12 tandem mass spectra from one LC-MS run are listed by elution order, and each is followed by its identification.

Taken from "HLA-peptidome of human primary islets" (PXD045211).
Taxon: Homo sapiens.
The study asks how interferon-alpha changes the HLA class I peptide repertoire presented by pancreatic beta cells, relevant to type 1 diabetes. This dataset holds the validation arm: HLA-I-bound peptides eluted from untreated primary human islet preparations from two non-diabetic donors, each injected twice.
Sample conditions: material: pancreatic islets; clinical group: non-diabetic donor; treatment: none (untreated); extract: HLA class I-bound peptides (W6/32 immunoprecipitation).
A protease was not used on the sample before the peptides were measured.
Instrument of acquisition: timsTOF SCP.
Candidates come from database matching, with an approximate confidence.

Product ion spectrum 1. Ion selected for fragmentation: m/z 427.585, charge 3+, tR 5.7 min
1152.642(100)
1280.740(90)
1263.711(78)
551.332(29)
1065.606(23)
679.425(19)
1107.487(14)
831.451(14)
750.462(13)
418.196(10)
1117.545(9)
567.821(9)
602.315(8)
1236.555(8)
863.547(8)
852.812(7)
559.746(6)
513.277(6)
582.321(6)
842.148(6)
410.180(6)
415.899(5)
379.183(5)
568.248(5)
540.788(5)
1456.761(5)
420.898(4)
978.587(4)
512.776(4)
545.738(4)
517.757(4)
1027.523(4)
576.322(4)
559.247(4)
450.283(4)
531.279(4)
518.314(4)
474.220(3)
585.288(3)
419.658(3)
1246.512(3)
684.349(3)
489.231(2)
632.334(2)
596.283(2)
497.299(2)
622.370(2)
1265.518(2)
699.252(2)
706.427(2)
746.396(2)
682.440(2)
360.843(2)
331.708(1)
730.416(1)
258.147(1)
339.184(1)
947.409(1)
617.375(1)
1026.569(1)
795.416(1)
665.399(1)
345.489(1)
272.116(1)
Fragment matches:
y3 450.283
y4 551.332
y5 679.425
y6 750.462
y7 863.547
y8 978.587
y9 1065.606
y10 1152.642
b4 418.196
b5 531.279
b6 602.315
b7 730.416
b8 831.451
b10²⁺ 567.821
y5-NH3²⁺ 331.708
b6-NH3 585.288
parent 1280.740
What it could be: {"KSSDIAKTFRK": "secure"}

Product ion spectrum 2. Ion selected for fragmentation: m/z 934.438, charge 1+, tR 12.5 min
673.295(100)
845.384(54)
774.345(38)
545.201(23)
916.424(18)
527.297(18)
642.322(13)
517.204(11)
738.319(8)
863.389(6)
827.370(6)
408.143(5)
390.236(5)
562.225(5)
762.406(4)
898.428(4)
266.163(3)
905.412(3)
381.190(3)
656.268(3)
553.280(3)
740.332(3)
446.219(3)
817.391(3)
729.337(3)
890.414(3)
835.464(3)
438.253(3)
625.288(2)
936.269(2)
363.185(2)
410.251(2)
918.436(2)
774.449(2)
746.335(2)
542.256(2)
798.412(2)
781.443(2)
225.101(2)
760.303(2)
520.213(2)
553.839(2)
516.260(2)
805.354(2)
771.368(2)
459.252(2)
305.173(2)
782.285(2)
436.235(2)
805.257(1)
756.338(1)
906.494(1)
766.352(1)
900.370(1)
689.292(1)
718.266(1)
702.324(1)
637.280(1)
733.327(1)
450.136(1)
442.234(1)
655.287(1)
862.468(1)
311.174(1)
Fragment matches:
y4 390.236
y5 527.297
y6 642.322
y7 771.368
b3 408.143
b4 545.201
b5 673.295
b6 774.345
b7 845.384
y6-NH3 625.288
b5-H2O 655.287
b5-NH3 656.268
b6-H2O 756.338
b7-H2O 827.370
a4 517.204
a7 817.391
parent-H2O 916.424
int HK 266.163
int DHK 381.190
int HKTA 438.253
What it could be: {"YEDHKTAA": "secure"}

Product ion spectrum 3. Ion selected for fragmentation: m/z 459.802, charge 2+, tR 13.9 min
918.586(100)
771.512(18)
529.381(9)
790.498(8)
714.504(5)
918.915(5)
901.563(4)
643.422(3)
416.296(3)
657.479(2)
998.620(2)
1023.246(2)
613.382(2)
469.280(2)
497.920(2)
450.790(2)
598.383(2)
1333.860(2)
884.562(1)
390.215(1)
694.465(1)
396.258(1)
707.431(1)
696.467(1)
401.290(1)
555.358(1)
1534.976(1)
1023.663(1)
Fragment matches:
y3 416.296
y4 529.381
y5 657.479
y6 714.504
y7 771.512
b4 390.215
b6-H2O 598.383
parent-H2O²⁺ 450.790
parent 918.586
What it could be: {"FGGKILRK": "secure"}

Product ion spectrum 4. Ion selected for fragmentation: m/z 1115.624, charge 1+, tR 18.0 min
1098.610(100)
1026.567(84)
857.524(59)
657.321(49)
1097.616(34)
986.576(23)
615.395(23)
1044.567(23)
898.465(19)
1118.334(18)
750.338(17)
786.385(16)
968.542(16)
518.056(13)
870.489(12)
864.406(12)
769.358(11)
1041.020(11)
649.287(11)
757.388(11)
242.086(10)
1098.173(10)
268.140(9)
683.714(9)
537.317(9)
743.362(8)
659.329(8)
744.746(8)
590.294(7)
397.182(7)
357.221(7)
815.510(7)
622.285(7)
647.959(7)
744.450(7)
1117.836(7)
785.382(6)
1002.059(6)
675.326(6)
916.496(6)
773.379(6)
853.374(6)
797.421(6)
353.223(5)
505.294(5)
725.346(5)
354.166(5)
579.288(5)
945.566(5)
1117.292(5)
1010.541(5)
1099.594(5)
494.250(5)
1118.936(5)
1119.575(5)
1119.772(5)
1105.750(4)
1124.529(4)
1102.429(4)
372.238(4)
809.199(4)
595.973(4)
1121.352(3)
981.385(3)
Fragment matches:
y5 615.395
y6 744.450
y7 857.524
y8 986.576
b5 657.321
b6 785.382
b7 898.465
b8 1026.567
y8-H2O 968.542
a6 757.388
parent-H2O 1097.616
What it could be: {"EEIERQLKA": "secure"}

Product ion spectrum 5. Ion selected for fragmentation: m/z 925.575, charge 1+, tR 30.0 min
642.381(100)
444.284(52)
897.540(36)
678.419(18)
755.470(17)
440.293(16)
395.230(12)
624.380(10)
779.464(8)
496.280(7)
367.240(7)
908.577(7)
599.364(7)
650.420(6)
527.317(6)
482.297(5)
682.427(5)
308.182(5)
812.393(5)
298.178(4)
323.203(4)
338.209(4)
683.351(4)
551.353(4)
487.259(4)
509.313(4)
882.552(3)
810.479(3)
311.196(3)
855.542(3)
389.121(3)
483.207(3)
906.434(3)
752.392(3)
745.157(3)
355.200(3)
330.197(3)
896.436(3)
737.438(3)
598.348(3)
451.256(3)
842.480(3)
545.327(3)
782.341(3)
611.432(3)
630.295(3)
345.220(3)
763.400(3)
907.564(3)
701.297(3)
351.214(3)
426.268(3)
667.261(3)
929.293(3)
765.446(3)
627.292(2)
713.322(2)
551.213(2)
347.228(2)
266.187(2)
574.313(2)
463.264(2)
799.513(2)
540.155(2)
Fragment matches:
y3 347.228
y4 444.284
y5 545.327
y6 642.381
y7 755.470
b5 482.297
b7 678.419
b8 779.464
y4-H2O 426.268
y5-H2O 527.317
a7 650.420
parent-H2O 907.564
int TPV 298.178
int PTPV 395.230
int PTPVT 496.280
What it could be: {"AVLPTPVTK": "secure"}

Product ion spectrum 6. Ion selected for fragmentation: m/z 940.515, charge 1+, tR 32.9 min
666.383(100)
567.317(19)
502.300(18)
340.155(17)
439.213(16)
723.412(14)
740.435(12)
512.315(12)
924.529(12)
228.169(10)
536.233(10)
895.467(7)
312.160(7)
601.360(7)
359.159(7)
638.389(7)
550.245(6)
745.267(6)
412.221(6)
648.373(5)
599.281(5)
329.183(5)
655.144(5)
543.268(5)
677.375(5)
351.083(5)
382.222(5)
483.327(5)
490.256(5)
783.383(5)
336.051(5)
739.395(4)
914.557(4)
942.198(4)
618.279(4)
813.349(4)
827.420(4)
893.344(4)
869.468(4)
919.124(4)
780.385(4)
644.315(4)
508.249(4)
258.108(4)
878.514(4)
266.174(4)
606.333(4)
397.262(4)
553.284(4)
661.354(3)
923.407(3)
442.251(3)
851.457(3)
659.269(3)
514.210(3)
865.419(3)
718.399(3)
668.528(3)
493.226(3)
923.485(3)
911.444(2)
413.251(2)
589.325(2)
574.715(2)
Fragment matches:
y5 502.300
y6 601.360
b3 340.155
b4 439.213
b5 567.317
b6 666.383
b7 723.412
b8 851.457
b6-H2O 648.373
a3 312.160
a6 638.389
parent-NH3 923.485
int VK 228.169
int KVGQ 413.251
What it could be: {"[-17.0265]-QEVVKVGQA": "secure"}

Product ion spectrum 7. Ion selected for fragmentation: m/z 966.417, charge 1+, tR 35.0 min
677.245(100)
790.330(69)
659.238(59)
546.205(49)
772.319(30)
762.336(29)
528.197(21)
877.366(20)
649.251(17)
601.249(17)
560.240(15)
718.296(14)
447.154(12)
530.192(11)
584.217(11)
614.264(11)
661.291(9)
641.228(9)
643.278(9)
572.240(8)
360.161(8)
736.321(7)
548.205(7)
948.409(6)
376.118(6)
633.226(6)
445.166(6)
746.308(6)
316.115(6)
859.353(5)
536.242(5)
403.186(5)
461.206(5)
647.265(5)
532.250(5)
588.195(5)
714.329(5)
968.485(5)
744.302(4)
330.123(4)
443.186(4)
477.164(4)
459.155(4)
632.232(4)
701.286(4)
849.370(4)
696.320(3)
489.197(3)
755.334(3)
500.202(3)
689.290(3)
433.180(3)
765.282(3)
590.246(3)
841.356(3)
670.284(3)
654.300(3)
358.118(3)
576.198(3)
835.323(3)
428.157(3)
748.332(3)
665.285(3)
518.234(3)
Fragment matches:
y5 536.242
y6 665.285
y7 736.321
b5 546.205
b6 677.245
b7 790.330
b8 877.366
y5-H2O 518.234
y6-H2O 647.265
b5-H2O 528.197
b6-H2O 659.238
b7-H2O 772.319
b8-H2O 859.353
a6 649.251
a7 762.336
a8 849.370
parent-H2O 948.409
int AED 316.115
int DMI 360.161
int EDM 376.118
int AEDM 447.154
int EDMI 489.197
What it could be: {"TEAEDMISA": "secure"}

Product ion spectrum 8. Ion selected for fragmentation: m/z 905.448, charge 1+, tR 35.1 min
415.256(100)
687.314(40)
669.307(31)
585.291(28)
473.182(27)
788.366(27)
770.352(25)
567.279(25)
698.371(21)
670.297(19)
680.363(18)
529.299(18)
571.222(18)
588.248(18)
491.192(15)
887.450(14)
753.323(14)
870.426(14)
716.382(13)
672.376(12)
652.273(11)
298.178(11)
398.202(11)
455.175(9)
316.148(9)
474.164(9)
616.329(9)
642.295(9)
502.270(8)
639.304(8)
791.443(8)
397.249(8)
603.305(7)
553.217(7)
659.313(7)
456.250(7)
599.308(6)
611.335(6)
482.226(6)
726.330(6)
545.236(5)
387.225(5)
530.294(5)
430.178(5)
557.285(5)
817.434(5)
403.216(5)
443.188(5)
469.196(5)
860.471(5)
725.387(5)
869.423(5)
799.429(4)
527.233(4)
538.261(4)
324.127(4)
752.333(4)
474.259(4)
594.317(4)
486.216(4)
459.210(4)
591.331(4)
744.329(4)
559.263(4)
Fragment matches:
y4 415.256
y5 529.299
y6 616.329
b5 491.192
b6 588.248
b7 687.314
b8 788.366
y4-H2O 397.249
y6-NH3 599.308
b5-H2O 473.182
b5-NH3 474.164
b6-NH3 571.222
b7-H2O 669.307
b8-H2O 770.352
a7 659.313
int PVT 298.178
int SNPV 398.202
int MSNP 430.178
y5 isotope 530.294
What it could be: {"GTMSNPVTV": "secure"}

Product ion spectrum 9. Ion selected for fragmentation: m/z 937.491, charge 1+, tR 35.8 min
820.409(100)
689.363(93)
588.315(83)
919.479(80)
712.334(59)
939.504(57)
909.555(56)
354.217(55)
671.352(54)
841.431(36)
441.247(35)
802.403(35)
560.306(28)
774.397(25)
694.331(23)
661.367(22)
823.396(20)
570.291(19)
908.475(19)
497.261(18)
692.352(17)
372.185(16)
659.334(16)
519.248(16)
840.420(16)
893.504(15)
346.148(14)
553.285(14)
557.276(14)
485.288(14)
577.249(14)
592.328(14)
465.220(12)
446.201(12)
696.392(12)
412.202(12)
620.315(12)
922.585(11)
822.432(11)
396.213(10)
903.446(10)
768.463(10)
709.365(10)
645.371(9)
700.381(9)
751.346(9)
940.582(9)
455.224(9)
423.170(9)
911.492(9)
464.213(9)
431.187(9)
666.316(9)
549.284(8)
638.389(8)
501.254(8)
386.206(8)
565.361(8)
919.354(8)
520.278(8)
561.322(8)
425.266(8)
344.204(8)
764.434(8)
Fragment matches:
y6 712.334
y7 840.420
b3 354.217
b4 441.247
b5 588.315
b6 689.363
b7 820.409
y6-H2O 694.331
y7-H2O 822.432
y7-NH3 823.396
b5-H2O 570.291
b6-H2O 671.352
b7-H2O 802.403
a6 661.367
parent-H2O 919.479
int QSFT 464.213
What it could be: {"PKQSFTMV": "secure"}

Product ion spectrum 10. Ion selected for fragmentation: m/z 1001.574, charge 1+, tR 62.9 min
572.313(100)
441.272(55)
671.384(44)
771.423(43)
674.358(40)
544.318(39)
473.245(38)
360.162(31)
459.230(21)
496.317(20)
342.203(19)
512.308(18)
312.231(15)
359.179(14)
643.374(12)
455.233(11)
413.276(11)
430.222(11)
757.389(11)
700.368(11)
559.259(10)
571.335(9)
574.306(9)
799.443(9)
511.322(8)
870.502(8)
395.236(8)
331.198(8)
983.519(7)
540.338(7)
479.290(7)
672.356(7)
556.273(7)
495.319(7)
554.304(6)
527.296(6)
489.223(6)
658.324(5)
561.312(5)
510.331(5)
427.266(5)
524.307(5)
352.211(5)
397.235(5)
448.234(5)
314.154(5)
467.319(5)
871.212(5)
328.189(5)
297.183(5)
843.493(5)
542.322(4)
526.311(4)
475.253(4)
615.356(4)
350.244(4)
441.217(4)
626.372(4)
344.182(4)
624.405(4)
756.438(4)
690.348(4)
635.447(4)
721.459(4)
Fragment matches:
y3 331.198
y5 561.312
y6 690.348
b3 312.231
b4 441.272
b5 572.313
b6 671.384
b7 799.443
y6-H2O 672.356
y7-H2O 771.423
b5-H2O 554.304
a4 413.276
a5 544.318
int LVE 342.203
int MVQ 359.179
int VEM 360.162
int VEMV 459.230
int LVEM 473.245
What it could be: {"VLVEMVQAL": "secure"}

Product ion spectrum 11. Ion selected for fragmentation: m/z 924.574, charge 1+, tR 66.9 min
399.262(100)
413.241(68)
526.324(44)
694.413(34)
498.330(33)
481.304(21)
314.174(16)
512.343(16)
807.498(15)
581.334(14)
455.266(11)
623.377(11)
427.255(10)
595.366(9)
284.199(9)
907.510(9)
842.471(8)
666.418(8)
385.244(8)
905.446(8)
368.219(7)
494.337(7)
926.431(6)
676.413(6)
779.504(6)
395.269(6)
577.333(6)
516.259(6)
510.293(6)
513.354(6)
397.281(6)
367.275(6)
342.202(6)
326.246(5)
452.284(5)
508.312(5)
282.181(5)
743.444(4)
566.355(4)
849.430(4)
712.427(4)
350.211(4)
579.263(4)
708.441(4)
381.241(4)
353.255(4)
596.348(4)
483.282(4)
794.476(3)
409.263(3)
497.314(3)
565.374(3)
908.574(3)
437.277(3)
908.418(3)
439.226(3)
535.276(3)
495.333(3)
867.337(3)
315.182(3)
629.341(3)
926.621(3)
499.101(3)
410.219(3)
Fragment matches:
y4 399.262
y5 512.343
y7 712.427
b3 284.199
b4 413.241
b5 526.324
b6 623.377
b7 694.413
b8 807.498
b5-H2O 508.312
b7-H2O 676.413
a4 385.244
a5 498.330
a7 666.418
a8 779.504
int LPA 282.181
int LAE 314.174
int LPAL 395.269
int LAEL 427.255
int LAE isotope 315.182
y5 isotope 513.354
What it could be: {"VLAELPALV": "secure"}

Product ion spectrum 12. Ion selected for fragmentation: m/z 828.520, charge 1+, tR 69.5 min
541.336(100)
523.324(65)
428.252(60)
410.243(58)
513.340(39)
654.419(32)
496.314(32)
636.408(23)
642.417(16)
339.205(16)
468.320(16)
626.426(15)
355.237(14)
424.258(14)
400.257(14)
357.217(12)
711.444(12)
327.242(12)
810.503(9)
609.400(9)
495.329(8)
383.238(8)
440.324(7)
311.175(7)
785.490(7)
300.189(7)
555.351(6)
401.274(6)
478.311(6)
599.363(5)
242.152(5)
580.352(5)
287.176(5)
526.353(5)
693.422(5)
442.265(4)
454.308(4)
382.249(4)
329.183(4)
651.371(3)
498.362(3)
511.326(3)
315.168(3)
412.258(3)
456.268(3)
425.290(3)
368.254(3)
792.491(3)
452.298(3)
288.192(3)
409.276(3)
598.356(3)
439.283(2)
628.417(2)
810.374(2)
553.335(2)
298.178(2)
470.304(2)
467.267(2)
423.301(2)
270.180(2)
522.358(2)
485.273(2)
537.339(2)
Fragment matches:
y3 288.192
y4 401.274
y7 642.417
b3 300.189
b4 357.217
b5 428.252
b6 541.336
b7 654.419
b8 711.444
y3-H2O 270.180
b4-H2O 339.205
b5-H2O 410.243
b6-H2O 523.324
b7-H2O 636.408
b8-H2O 693.422
a5 400.257
a6 513.340
a7 626.426
parent-H2O 810.503
int LGA 242.152
int LGAL 355.237
What it could be: {"SVLGALIGV": "secure"}